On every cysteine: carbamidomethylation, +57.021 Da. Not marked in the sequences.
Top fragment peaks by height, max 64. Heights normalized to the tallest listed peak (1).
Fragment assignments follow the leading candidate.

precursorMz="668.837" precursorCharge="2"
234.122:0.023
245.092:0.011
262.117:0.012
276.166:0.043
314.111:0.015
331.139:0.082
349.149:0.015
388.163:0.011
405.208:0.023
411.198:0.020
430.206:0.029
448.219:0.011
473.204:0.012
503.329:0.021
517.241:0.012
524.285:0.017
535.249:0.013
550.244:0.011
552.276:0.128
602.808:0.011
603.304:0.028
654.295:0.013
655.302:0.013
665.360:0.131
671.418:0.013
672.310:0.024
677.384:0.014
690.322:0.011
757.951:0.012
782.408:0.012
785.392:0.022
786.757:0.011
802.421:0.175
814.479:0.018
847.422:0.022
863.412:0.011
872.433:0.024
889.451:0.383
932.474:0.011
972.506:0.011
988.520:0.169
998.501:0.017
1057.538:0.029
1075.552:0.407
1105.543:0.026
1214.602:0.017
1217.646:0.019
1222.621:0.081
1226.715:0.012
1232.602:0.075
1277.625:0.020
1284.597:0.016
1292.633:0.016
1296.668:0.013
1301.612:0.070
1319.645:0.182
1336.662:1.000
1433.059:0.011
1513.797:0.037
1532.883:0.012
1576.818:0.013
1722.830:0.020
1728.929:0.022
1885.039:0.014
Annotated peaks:
a2 234.122
b2-NH3 245.092
b2 262.117
y2 276.166
b3-H2O 331.139
b3 349.149
y3 405.208
int SVSH 411.198
b4-H2O 430.206
b4 448.219
b5-H2O 517.241
b5 535.249
y4 552.276
y10-H2O^2 602.808
y10-NH3^2 603.304
b6-H2O 654.295
y5 665.360
b6 672.310
b7 785.392
y6 802.421
y7 889.451
y8 988.520
y9-H2O 1057.538
y9 1075.552
y10 1222.621
precursor 1336.662
Possible peptides: {"NFSVSHIFETR": "99%"}
Elemental formula: C60H89N17O18
Cleavages seen: 9 of 10
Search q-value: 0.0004
Source protein: Proteasome activator complex subunit 4 (Psme4, Q5SSW2)
Position in protein: 611-621
Specificity: one end was not made by the enzyme
Order not shown by the fragments: T10-R11

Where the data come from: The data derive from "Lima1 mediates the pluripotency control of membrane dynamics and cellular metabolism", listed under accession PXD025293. The material is from Mus musculus. Recorded for this sample: treatment: proximity-dependent biotinylation of Lima1 interactors; extract: anti-biotin antibody enrichment of biotinylated peptides. Proteolytic enzyme: trypsin. For these measurements the instrument was timsTOF Pro. Fragments with a clear isotope pattern were recalculated as singly charged ions.